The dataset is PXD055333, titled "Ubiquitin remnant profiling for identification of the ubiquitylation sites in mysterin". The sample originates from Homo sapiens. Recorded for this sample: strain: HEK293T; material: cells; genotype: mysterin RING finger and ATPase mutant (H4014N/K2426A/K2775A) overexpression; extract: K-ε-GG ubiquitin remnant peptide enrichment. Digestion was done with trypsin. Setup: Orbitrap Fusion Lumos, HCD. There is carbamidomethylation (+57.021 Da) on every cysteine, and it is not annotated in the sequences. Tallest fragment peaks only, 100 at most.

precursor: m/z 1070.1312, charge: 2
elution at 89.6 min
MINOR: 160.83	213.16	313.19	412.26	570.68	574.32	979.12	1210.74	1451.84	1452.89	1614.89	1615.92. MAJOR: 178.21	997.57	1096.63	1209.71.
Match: LVAQLYK[GG]IVPNVLLEQGK
Reliability: very likely, 90%
Mods: a diglycine remnant of ubiquitin on K7; Monoisotopic mass: 2138.2463 Da; Error: +0.7 ppm; Bond coverage: 8 of 17; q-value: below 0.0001; Species: Homo sapiens; Order not shown by the fragments: L1-V2, A3-Q4, P10-L13, L14-K18
Peaks accounted for:
ion	m/z
y5	574.32
y9	997.57
y10	1096.63
y11	1209.71
y12	1451.84
y13	1614.89
b2	213.16
b4	412.26
AQL internal	313.19